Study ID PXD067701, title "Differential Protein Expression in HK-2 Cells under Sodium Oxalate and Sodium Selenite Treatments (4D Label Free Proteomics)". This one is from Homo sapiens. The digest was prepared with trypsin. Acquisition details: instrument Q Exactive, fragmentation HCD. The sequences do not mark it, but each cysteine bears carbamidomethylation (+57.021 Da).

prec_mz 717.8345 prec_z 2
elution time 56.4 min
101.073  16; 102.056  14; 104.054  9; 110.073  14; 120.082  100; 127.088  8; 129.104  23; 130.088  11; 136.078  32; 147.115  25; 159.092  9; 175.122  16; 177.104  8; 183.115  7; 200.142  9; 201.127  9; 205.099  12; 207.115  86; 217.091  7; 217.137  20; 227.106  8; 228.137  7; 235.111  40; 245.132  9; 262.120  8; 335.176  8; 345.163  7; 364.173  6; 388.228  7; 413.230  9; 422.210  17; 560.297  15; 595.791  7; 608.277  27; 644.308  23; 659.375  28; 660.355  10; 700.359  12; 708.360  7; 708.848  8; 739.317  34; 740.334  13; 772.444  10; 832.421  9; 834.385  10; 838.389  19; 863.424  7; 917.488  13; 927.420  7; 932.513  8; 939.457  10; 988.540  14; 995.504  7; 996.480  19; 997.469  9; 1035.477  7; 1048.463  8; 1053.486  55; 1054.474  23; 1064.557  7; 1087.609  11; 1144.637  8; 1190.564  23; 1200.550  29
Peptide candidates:
#1 SFFGGTVMGESGMK (confident, 99%)
Modified residues: none
Chemical formula: C62H95N15O20S2
Precursor error: +15.7 ppm
Intensity explained: 52%
Cleavages seen: 8 of 13
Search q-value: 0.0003
Source protein: Integrin alpha-3 (ITGA3, P26006)
Location: 773-786
Species: Homo sapiens
Observed mass: 1433.654 Da
Termini: one end was not made by the enzyme
Labelled peaks:
| m/z | ion |
|---|---|
| 102.06 | E immonium |
| 104.05 | M immonium |
| 120.08 | F immonium |
| 129.10 | y1-H2O |
| 130.09 | y1-NH3 |
| 147.12 | y1 |
| 177.10 | internal FG-CO |
| 183.12 | internal TV-H2O |
| 201.13 | internal TV |
| 205.10 | internal FG |
| 207.12 | a2 |
| 235.11 | b2 |
| 262.12 | internal FGG |
| 335.18 | y3 |
| 364.17 | b3-H2O |
| 422.21 | y4 |
| 608.28 | y6 |
| 739.32 | y7 |
| 838.39 | y8 |
| 1035.48 | y11-H2O |
| 1053.49 | y11 |
| 1200.55 | y12 |